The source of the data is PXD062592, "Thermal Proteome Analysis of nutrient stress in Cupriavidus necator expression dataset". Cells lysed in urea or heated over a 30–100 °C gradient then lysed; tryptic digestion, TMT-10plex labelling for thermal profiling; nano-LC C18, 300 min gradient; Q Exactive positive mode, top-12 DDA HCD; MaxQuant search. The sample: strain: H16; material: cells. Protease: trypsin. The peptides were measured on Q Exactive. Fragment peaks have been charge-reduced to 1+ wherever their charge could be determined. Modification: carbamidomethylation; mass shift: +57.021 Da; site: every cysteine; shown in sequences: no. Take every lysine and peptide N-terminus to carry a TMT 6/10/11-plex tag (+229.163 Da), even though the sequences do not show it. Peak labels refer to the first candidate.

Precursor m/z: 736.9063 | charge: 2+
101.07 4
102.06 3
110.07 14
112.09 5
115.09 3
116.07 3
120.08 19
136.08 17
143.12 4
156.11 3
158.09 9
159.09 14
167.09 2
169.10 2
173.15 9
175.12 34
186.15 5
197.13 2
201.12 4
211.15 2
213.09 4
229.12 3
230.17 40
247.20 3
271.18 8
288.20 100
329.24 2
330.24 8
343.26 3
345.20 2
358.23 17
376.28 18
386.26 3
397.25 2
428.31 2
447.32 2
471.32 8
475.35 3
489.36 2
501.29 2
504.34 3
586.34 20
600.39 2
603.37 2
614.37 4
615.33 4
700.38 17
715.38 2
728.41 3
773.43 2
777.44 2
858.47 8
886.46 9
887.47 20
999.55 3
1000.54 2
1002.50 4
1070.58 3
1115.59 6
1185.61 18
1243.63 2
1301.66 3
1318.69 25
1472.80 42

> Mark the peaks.
175.12: y1, 288.20: y2, 773.43: y6, 887.47: y7, 1002.50: y8, 1115.59: y9, 358.23: b1, 471.32: b2, 586.34: b3, 700.38: b4, 886.46: b5, 999.55: b6, 1070.58: b7, 1185.61: b8, 158.09: y1-NH3, 271.18: y2-NH3, 330.24: a1, 858.47: a5, 728.41: precursor-NH3 2+, 1472.80: precursor, 201.12: internal LD-CO, 229.12: internal LD, 101.07: imm Q, 112.09: imm R-NH3, 159.09: imm W, 230.17: tag ion

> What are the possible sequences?
QLDNWIADLR
Match probability: 0.99

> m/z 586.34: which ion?
The annotation at m/z 586.34 is b3, which stands for the first 3 residues (QLD), charge 1+.

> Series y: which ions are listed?
y1, y2, y6, y7, y8 and y9.